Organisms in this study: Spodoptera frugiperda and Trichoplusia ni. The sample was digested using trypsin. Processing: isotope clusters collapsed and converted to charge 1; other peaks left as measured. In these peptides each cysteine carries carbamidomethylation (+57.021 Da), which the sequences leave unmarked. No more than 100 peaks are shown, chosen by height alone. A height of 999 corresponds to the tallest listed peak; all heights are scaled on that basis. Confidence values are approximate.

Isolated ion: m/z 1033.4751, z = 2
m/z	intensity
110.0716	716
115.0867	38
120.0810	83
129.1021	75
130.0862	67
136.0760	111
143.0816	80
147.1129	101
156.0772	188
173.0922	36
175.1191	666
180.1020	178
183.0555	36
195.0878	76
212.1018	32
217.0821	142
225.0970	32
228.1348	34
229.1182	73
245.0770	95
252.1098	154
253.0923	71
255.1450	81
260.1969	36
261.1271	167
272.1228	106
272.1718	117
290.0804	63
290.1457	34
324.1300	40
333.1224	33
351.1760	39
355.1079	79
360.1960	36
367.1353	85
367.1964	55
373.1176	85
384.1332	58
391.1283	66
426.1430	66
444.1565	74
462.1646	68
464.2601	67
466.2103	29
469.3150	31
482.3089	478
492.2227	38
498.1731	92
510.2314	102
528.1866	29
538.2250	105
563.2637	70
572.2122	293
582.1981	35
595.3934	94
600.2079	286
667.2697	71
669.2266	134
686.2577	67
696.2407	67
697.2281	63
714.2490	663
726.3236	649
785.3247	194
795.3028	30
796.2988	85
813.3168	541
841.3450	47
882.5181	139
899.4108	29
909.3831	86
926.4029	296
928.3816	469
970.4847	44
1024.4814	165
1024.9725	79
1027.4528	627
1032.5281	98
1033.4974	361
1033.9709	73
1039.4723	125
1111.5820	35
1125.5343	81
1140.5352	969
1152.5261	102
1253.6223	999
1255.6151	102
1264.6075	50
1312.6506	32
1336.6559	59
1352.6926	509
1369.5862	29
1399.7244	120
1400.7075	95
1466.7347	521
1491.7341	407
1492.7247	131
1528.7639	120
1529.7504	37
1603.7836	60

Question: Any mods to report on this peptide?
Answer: No, nothing to report.

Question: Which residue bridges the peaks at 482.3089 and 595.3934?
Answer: Difference 113.0845, in line with leucine or isoleucine (L/I) (residue mass 113.0841).

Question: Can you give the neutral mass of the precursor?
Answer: In daltons, 2064.936, from (m/z − 1.00728) × 2.

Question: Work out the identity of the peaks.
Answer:
y1: 175.1191
y2: 272.1718
y4: 482.3089
y5: 595.3934
y7: 882.5181
y9: 1111.5820
y11: 1312.6506
y13: 1528.7639
b2: 245.0770
b5: 538.2250
b6: 667.2697
b15²⁺: 841.3450
y2-NH3: 255.1450
a2: 217.0821
a5: 510.2314
p-H2O²⁺: 1024.4814
internal GHE: 324.1300
H immonium: 110.0716

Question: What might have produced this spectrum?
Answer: DEVGHESNSNDWTIPLPR (prob. 90%)

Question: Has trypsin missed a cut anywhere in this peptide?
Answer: Zero.

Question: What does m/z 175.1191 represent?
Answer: Assignment for m/z 175.1191: y1, i.e. the last residue (R), charge 1+.

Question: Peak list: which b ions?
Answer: b2, b5, b6 and b15.

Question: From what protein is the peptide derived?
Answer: RNA helicase (LOC118262446, A0A9R0EEX5, Spodoptera frugiperda), residues 203 to 220.